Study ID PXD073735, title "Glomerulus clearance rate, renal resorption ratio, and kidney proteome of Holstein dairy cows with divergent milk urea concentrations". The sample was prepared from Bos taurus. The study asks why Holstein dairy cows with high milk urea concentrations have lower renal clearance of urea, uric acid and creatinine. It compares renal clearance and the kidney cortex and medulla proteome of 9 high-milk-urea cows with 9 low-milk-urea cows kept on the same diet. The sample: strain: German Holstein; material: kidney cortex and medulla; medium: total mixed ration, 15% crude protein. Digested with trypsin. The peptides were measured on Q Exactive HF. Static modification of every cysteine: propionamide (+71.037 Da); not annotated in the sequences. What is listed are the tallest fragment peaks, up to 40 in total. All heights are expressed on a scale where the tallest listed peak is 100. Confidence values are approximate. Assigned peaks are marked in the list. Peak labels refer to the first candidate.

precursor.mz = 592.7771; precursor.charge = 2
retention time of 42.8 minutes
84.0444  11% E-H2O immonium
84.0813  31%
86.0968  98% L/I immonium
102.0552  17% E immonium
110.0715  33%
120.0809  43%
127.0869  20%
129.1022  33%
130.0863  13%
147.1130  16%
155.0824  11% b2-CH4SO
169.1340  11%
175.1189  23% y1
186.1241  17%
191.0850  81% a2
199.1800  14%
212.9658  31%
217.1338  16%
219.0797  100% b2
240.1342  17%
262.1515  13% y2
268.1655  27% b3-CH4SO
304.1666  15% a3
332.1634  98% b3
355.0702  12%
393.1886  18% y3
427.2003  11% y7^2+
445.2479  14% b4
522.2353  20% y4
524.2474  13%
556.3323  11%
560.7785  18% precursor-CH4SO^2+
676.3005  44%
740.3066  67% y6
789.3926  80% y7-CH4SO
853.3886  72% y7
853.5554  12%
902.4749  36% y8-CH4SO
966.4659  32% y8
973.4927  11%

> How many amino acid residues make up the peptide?
10 residues in total.

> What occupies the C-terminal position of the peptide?
The residue is arginine (R).

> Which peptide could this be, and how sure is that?
M(ox)ALLM(ox)AEMSR 99%

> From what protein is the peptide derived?
Vinculin (VCL, A0ABI0NNT6), residues 1041 to 1050.